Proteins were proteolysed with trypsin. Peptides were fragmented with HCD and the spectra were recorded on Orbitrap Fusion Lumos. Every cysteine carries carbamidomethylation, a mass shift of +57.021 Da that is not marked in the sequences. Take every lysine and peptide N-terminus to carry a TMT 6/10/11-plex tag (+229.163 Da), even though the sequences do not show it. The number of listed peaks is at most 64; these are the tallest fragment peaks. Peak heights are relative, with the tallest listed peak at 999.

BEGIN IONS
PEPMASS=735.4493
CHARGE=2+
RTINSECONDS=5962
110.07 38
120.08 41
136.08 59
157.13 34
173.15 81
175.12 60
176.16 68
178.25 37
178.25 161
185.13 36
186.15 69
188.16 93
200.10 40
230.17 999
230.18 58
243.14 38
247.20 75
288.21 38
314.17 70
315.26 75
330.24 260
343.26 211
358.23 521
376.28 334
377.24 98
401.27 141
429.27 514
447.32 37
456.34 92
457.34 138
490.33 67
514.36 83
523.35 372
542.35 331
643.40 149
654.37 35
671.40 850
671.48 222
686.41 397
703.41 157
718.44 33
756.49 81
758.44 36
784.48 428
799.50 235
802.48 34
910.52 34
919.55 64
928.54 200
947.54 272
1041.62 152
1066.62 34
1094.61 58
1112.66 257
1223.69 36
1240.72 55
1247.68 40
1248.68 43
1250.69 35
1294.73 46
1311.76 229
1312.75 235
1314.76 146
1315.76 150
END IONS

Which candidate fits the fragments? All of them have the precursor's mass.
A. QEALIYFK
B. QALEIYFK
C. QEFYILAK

B fits best. Matches among the b and y ions: 10 for A, 14 for B and 5 for C.

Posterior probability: 99%
Annotated peaks: F immonium at 120.08 | Y immonium at 136.08 | int(AL-28) at 157.13 | int(AL) at 185.13 | tag ion at 230.17 | int(LE) at 243.14 | int(ALE) at 314.17 | a1 at 330.24 | b1 at 358.23 | y1 at 376.28 | a2 at 401.27 | b2 at 429.27 | a3 at 514.36 | y2 at 523.35 | b3 at 542.35 | a4 at 643.40 | b4-17 at 654.37 | b4 at 671.40 | y3 at 686.41 | a5 at 756.49 | b5 at 784.48 | y4 at 799.50 | y5-18 at 910.52 | a6 at 919.55 | y5 at 928.54 | b6 at 947.54 | y6 at 1041.62 | a7 at 1066.62 | b7 at 1094.61 | y7 at 1112.66